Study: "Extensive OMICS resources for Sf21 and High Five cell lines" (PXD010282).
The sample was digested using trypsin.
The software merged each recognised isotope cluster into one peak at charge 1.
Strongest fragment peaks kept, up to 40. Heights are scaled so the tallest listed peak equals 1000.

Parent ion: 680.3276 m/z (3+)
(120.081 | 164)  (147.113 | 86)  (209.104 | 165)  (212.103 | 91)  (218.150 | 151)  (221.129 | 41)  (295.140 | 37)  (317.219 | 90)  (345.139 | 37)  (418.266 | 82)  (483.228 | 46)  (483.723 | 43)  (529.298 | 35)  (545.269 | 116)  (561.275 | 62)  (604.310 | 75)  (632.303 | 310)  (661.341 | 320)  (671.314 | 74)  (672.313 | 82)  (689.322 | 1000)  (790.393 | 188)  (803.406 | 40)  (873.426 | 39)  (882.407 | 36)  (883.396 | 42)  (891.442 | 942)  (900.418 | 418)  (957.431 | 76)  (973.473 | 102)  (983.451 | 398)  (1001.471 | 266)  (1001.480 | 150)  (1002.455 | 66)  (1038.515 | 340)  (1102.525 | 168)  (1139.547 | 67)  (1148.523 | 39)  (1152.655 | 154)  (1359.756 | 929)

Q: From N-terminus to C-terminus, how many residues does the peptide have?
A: It has 19 residues.

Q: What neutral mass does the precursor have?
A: Taking the proton mass 1.00728 off the m/z and then multiplying by 3 gives 2037.961 Da.

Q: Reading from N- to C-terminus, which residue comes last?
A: That is lysine (K).

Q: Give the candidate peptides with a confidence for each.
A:
1. RETTGSGPNTFTENETVAK, probability 0.99

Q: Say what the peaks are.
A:
ion	m/z
b7+	689.322
y8+	891.442
b9+	900.418
b10-H2O+	983.451
y9+	1038.515
b6+	632.303
b10+	1001.471
y7+	790.393
immonium F	120.081
y2+	218.150
b5+	545.269
a10+	973.473
int. PN	212.103
y3+	317.219
y1+	147.113
y4+	418.266
b7-H2O+	671.314
y10+	1139.547
y10-H2O++	561.275
b9-NH3+	883.396
b11+	1148.523
y8-H2O+	873.426
int. TEN	345.139
b9-H2O+	882.407
y5-H2O+	529.298

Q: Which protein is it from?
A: Vacuolar protein sorting-associated protein 26 (LOC118277035, A0A2H1WUD2, Spodoptera frugiperda), residues 212 to 230 (other genes whose proteins hold it: 1).

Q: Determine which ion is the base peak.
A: m/z 689.322 is labelled b7+, which refers to the first 7 residues (RETTGSG), charge 1+.

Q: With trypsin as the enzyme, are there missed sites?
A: Yes: after R1 (1 in all).